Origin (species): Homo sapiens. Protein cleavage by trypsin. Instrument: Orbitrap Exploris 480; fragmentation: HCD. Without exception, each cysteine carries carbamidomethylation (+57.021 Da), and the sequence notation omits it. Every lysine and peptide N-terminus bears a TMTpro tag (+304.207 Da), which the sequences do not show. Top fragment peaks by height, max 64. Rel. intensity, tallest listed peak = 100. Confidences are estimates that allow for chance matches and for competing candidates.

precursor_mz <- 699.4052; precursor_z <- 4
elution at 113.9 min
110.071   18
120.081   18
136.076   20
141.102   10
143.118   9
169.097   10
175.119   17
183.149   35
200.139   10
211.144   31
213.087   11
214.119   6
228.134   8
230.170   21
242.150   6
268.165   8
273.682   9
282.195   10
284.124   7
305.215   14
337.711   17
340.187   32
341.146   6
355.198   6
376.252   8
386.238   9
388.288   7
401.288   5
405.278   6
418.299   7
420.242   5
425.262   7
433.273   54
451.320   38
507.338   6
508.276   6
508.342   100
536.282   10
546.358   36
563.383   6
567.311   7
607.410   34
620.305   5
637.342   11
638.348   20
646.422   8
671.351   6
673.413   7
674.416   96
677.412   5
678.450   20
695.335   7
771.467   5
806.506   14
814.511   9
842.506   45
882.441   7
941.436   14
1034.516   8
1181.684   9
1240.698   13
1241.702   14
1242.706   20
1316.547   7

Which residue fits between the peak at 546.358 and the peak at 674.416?
The difference is 128.058, which corresponds to glutamine (Q), residue mass 128.059.

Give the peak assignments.
451.320: y1+ +K
508.342: y2+ +G
607.410: y3+ +V
678.450: y4+ +A
806.506: y6+ +GA
433.273: b1+ +Q
546.358: b2+ +L
674.416: b3+ +Q
771.467: b4+ +P
842.506: b5+ +A
1181.684: b8+ +PLE
1242.706: y11-NH3+
405.278: a1+
646.422: a3+
814.511: a5+
141.102: int. PA-CO
169.097: int. PA
183.149: int. PL-CO
211.144: int. PL
213.087: int. PD
228.134: int. GLG
242.150: int. LQ
268.165: int. PLG
284.124: int. PDA
340.187: int. PLE
341.146: int. PDAG
355.198: int. PLGS
508.276: int. PAPLE
305.215: cleaved tag

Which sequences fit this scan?
QLQPAPLEPLGSPDAGLGAAVGK 99%

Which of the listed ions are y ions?
y1, y2, y3, y4 and y6.

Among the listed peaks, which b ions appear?
b1, b2, b3, b4, b5 and b8.